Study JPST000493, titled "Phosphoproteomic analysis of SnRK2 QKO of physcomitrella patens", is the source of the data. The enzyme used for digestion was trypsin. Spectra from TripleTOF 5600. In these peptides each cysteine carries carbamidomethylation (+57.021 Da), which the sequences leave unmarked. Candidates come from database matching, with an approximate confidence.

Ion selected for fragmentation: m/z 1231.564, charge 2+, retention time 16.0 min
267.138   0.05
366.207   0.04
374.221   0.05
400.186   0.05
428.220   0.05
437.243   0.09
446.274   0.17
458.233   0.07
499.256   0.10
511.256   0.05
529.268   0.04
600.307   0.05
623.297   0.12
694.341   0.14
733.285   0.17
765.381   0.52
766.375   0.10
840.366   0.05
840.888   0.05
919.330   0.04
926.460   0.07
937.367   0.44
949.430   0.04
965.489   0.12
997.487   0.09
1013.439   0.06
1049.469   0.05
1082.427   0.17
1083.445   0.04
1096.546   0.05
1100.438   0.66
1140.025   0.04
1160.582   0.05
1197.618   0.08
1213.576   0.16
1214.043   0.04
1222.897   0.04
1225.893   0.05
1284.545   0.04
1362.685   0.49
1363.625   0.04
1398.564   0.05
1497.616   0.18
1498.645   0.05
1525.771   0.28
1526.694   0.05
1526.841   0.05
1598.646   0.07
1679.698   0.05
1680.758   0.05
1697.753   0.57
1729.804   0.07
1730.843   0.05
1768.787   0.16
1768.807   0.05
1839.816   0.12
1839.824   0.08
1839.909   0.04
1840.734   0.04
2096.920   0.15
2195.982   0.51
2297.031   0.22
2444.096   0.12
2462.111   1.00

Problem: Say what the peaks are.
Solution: 267.138 = y2; 366.207 = y3; 437.243 = y4; 623.297 = y6; 694.341 = y7; 733.285 = b8; 765.381 = y8; 937.367 = b10; 965.489 = y10; 1082.427 = b11-H2O; 1100.438 = b11; 1160.582 = y12-H2O; 1284.545 = b13; 1362.685 = y14; 1398.564 = b14; 1497.616 = b15; 1525.771 = y15; 1697.753 = b17; 1768.787 = b18; 1839.824 = b19; 2096.920 = b22; 2195.982 = b23; 2297.031 = b24; 2462.111 = parent

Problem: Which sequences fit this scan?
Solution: M[Oxidation]GADDGGLGFYPSNVTVAAGEAVTF (confidence 99%)

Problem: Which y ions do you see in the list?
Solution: y2, y3, y4, y6, y7, y8, y10, y14 and y15.

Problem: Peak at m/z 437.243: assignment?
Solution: Assignment for m/z 437.243: y4, i.e. the last 4 residues (AVTF), charge 1+.

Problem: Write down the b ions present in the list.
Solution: b8, b10, b11, b13, b14, b15, b17, b18, b19, b22, b23 and b24.